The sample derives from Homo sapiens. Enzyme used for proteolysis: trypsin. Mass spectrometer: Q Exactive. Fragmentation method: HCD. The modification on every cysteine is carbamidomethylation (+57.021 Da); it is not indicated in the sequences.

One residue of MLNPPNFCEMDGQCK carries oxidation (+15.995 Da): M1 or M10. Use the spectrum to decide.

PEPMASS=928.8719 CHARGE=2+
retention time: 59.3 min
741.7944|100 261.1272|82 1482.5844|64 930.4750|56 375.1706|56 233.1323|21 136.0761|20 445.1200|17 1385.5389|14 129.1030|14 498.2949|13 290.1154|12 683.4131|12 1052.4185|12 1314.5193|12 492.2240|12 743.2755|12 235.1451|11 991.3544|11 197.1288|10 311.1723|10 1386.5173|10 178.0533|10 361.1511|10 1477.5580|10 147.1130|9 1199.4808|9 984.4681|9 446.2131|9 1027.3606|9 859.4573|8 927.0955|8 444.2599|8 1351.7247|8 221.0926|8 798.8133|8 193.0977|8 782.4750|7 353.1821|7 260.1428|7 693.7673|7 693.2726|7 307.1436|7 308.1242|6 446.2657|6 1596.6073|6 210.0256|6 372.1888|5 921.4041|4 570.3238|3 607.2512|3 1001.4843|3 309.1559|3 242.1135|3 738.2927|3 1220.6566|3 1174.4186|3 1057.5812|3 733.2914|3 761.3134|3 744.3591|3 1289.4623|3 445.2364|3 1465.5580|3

Supporting ion data: b2 at 261.1272, y12++ at 741.7944 and y12 at 1482.5844. Fit: M1, not M10. The peptide is M[Oxidation]LNPPNFCEMDGQCK, with the modification on M1.

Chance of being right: 0.99
Interpreted peaks:
mz,ion
741.7944,y12++
261.1272,b2
1482.5844,y12
375.1706,b3
233.1323,a2
1385.5389,y11
129.1030,y1-H2O
290.1154,y2-NH3
492.2240,y4
197.1288,b2-CH4SO
311.1723,b3-CH4SO
147.1130,y1
1027.3606,y8
798.8133,y13++
693.2726,y11++
307.1436,y2
607.2512,y5
309.1559,NPP internal
738.2927,y6
1465.5580,y12-NH3